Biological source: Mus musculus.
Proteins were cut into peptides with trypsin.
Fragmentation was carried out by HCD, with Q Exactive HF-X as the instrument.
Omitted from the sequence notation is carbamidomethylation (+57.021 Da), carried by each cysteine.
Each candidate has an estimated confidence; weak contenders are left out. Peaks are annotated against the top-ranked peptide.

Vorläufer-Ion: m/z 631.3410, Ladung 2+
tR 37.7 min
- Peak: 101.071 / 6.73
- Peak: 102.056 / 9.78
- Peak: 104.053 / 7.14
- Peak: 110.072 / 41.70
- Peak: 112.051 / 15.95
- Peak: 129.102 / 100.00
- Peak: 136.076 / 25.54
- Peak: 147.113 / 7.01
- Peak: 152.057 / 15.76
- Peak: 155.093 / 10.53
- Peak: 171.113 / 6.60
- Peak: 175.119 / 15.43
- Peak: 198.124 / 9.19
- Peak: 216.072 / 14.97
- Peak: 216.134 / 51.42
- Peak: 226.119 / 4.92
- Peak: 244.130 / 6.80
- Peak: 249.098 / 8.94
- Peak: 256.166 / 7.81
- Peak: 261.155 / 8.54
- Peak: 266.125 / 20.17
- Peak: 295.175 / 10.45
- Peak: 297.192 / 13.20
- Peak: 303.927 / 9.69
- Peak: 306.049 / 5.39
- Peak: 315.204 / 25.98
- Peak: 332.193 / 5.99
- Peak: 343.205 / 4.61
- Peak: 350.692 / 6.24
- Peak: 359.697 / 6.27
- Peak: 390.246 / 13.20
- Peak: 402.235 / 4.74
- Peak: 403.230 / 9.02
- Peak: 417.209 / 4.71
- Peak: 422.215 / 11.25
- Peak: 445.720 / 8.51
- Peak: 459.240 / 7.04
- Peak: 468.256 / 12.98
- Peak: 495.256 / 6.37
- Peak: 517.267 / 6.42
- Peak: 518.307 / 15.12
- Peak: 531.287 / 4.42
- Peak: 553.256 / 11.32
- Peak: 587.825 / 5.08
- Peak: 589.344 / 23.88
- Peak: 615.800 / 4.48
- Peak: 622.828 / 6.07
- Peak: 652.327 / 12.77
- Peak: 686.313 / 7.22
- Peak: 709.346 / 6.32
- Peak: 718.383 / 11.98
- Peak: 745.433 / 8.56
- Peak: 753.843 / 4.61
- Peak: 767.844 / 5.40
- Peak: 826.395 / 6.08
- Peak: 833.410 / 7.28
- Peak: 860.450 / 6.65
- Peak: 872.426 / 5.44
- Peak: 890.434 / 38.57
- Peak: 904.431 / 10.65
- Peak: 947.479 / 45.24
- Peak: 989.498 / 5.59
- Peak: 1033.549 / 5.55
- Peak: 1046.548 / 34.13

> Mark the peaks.
147.113 → y1
261.155 → y2
332.193 → y3
403.230 → y4
531.287 → y5
860.450 → y8
947.479 → y9
1046.548 → y10
587.825 → y11^2
216.134 → b2
315.204 → b3
402.235 → b4
517.267 → b5
129.102 → y1-H2O
244.130 → y2-NH3
422.215 → y8-NH3^2
198.124 → b2-H2O
297.192 → b3-H2O
622.828 → parent-NH3^2
101.071 → Imm-Q

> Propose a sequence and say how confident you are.
SKVSDLTQAANK - almost certain, 99%
Likely co-fragmented peptide: HQGVMVGM(ox)GQKDSYVGDEAQSKR (4+, m/z 631.55): y1 175.119, b2 266.125, y3 390.246, y4 518.307, b5 553.256, y5 589.344, b6 652.327, b7 709.346, y6 718.383, y7 833.410, y8 890.434, y9 989.498